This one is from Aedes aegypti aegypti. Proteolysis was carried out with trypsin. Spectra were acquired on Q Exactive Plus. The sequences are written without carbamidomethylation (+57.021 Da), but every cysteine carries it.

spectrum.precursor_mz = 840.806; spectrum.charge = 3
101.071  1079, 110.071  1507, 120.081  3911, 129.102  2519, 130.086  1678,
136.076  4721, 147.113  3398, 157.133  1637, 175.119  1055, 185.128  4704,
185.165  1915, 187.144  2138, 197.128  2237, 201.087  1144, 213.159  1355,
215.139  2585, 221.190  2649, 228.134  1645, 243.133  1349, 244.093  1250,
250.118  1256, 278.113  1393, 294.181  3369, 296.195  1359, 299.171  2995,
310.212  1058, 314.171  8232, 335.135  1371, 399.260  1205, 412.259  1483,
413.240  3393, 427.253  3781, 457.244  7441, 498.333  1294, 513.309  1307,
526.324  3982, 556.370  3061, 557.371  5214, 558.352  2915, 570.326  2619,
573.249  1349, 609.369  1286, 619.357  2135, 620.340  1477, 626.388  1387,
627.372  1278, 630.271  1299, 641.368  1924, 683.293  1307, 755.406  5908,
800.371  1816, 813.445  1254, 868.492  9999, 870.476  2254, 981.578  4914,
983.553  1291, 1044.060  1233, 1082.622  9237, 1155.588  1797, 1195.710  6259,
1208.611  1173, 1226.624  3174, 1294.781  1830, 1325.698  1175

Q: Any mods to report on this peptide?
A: Nope.

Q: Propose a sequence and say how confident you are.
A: IAELVTADGLDGAVITLINAIYFK, 99%

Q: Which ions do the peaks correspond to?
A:
mz,ion
147.113,y1
294.181,y2
457.244,y3
570.326,y4
641.368,y5
755.406,y6
868.492,y7
981.578,y8
1082.622,y9
1195.710,y10
1294.781,y11
185.128,b2
314.171,b3
427.253,b4
526.324,b5
627.372,b6
813.445,b8
1155.588,b12
1226.624,b13
1325.698,b14
129.102,y1-H2O
130.086,y1-NH3
609.369,b6-H2O
1208.611,b13-H2O
157.133,a2
399.260,a4
185.165,int(LV-CO)
187.144,int(IT-CO)
197.128,int(IT-H2O)
201.087,int(AE)
213.159,int(LV)
215.139,int(IT)
228.134,int(IN)
243.133,int(EL)
244.093,int(ADG)
299.171,int(INA)
413.240,int(AELV)
120.081,imm F
136.076,imm Y

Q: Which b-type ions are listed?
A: b2, b3, b4, b5, b6, b8, b12, b13 and b14.

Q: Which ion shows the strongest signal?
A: The ion at m/z 868.492 is y7, corresponding to the last 7 residues (INAIYFK), charge 1+.

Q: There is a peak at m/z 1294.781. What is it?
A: The ion y11 accounts for m/z 1294.781: the last 11 residues (VITLINAIYFK), charge 1+.

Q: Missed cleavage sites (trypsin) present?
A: Missed sites: 0.